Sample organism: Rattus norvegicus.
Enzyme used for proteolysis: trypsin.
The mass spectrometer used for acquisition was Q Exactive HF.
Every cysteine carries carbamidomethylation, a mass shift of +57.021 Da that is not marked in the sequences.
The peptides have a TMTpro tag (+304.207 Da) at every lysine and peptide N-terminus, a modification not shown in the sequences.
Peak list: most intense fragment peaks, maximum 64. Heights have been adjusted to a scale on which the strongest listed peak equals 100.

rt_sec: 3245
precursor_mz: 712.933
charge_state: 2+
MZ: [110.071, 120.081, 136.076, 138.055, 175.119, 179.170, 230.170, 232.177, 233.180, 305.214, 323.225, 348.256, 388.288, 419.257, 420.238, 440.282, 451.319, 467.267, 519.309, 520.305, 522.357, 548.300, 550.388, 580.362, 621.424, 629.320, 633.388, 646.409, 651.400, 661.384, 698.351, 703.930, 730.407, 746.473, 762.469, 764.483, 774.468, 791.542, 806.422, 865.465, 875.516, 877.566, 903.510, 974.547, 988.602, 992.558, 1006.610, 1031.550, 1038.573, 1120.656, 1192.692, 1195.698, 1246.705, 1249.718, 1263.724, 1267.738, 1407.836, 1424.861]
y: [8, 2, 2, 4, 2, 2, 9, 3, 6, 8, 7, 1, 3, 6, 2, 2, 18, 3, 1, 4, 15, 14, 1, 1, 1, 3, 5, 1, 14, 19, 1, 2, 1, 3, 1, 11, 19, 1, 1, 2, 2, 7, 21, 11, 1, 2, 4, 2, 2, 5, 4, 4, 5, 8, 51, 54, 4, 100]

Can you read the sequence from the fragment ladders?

Given a precursor m/z of 712.933 and a charge of 2+, the neutral mass equals 1423.851 Da.

The y ladder begins at 19.018 (water plus a proton) and is read from the C-terminus:
y1 451.319: +432.301 = K(+304.21)
y2 522.357: +71.038 = A
y3 651.400: +129.043 = E
y4 764.483: +113.083 = L/I
y5 877.566: +113.083 = L/I
y6 1006.610: +129.044 = E
Mass difference, last y ion to MH+: 418.25 = N with the terminal +304.21

b series, read from the N-terminus, starting from a proton (1.007):
b1 419.257: +418.250 = N with the terminal +304.21
b2 548.300: +129.043 = E
b3 661.384: +113.084 = L/I
b4 774.468: +113.084 = L/I
b5 903.510: +129.042 = E
b6 974.547: +71.037 = A
Gap between the last b ion and the whole peptide (MH+, less water): 432.30 = K(+304.21)

So the match is NELLEAK, and its mass works out to 1423.853 Da. Telling L from I takes more than these masses.

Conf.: confident
What each peak is: 1424.861: prec; 903.510: b5; 661.384: b3; 774.468: b4; 451.319: y1; 522.357: y2; 548.300: b2; 651.400: y3; 764.483: y4; 974.547: b6; 305.214: tag ion; 877.566: y5; 419.257: b1; 633.388: a3; 1006.610: y6; 520.305: a2; 746.473: y4-H2O; 703.930: prec-H2O 2+; 875.516: a5; 988.602: y6-H2O